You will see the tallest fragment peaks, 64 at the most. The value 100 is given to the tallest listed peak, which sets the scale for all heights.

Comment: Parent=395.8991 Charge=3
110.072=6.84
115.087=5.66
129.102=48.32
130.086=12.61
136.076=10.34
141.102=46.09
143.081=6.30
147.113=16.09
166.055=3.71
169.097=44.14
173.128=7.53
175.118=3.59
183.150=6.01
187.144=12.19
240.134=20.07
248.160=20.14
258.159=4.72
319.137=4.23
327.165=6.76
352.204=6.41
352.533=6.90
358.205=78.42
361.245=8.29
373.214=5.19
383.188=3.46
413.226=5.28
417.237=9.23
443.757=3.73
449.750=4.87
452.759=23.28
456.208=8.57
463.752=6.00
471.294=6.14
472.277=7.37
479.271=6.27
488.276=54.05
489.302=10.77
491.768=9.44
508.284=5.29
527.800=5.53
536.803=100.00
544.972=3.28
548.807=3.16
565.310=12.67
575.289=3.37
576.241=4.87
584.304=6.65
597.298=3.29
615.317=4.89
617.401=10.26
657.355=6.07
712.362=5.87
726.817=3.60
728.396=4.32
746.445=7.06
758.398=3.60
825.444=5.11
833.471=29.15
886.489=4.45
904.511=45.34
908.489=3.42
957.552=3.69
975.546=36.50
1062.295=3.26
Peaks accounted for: 147.113 y1 +K; 248.160 y2 +T; 361.245 y3 +L; 489.302 y4 +Q; 617.401 y5 +K; 746.445 y6 +E; 833.471 y7 +S; 417.237 y7 2+; 904.511 y8 +A; 452.759 y8 2+; 975.546 y9 +A; 488.276 y9 2+; 536.803 y10 2+ +P; 358.205 y10 3+; 825.444 b8; 413.226 b8 2+; 129.102 y1-H2O; 130.086 y1-NH3; 471.294 y4-H2O; 472.277 y4-NH3; 886.489 y8-H2O; 443.757 y8-H2O 2+; 479.271 y9-H2O 2+; 527.800 y10-H2O 2+; 183.150 a2; 115.087 internal AA-CO; 141.102 internal PA-CO; 143.081 internal AA; 169.097 internal PA; 240.134 internal PAA; 327.165 internal PAAS; 456.208 internal PAASE; 584.304 internal PAASEK
Top hit: IPAASEKQLTK
Posterior probability: 99%
Close rivals: none in contention
Chemical formula: C52H92N14O17
Theoretical neutral mass: 1184.6765 Da
Mass error: -0.9 ppm
Share of listed intensity explained: 81%
Bond coverage: 10 of 10
From protein: Glutamate dehydrogenase 1, mitochondrial (GLUD1, P00367)
Position in protein: 380-390
Organism: Homo sapiens
Neutral mass: 1184.675 Da
Order taken from the database: none

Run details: The sample was prepared from Homo sapiens. Peptide fragmentation: HCD.